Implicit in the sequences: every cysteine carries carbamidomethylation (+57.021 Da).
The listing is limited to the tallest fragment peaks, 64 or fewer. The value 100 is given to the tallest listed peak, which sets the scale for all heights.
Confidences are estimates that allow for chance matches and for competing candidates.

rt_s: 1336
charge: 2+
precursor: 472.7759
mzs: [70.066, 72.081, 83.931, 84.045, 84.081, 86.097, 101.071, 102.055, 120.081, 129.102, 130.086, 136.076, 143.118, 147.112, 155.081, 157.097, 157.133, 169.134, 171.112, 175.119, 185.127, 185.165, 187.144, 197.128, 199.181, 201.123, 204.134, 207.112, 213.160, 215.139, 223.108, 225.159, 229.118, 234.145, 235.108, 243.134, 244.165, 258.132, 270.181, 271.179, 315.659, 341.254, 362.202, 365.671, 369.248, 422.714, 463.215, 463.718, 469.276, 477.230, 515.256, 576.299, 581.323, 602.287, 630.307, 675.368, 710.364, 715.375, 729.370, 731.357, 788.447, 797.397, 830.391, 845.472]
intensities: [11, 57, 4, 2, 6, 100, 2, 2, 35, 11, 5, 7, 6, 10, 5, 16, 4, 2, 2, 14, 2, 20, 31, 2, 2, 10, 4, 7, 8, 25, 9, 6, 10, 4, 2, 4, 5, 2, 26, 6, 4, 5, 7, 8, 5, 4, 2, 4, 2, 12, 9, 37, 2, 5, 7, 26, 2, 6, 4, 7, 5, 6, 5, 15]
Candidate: VGLVVDQSK
Confidence in the match: 99%
PTMs: none | Theoretical neutral mass: 943.5338 Da | Matched intensity: 57% | Bonds covered: 8 of 8 | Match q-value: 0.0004 | Source protein: Uncharacterized protein (PSYICH_LOCUS75, A0A9P0G6J4) | Organism: Psylliodes chrysocephalus | Measured neutral mass: 943.537 Da
Peaks accounted for:
mz,ion
86.097,imm(L/I)
72.081,imm(V)
576.299,y5
270.181,b3
675.368,y6
185.165,internal-LV-CO
157.097,b2
845.472,y8
477.230,y4
129.102,a2
147.112,y1
213.160,internal-LV
362.202,y3
84.081,imm(K-NH3)
143.118,internal-GL-CO
369.248,b4
341.254,a4
788.447,y7
130.086,y1-NH3
234.145,y2
171.112,internal-GL
84.045,imm(Q-NH3)
101.071,imm(Q)

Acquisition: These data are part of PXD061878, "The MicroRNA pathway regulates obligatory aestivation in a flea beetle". Sample from Psylliodes chrysocephalus. Sample conditions: material: whole body, adult females (pool of 4). Protein cleavage by trypsin. The instrument was Q Exactive, and the fragmentation method was HCD.